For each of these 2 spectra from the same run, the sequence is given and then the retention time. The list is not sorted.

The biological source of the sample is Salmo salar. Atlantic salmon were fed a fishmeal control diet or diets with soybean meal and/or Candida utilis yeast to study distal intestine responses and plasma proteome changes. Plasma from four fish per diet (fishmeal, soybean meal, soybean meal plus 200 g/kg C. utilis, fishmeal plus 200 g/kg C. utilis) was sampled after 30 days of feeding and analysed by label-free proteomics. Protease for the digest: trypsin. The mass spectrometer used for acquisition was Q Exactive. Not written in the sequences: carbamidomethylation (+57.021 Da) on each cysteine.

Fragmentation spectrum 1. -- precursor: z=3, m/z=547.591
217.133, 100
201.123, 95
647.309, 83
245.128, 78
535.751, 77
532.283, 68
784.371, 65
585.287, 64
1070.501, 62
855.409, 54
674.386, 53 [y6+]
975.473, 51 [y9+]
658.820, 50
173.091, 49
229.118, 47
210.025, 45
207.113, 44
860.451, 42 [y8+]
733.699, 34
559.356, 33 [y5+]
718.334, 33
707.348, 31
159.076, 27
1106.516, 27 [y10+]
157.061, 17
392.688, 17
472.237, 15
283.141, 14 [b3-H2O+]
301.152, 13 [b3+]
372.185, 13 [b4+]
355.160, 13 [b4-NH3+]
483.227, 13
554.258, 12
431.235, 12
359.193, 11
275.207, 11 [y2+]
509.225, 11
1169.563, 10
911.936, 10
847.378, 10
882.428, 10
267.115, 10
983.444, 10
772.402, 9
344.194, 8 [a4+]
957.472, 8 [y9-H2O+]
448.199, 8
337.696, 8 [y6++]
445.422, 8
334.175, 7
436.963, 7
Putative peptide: NSVAYMDGEN[Deamidated]GNLKK
Probability correct: 98%
RT (min): 37.5

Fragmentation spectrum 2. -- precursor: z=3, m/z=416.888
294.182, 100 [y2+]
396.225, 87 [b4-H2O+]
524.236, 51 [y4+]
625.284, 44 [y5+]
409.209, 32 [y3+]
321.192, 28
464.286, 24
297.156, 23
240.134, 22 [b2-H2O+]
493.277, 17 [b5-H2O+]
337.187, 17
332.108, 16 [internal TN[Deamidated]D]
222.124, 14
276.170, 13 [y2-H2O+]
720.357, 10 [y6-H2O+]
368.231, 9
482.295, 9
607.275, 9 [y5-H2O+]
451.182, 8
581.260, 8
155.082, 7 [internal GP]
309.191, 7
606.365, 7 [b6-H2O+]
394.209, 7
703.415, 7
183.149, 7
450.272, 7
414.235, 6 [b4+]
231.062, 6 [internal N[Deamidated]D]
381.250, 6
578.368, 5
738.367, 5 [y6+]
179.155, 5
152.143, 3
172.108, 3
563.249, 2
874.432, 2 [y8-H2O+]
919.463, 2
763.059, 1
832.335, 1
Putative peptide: EKVGPLTN[Deamidated]DFK
Probability correct: 99%
RT (min): 47.1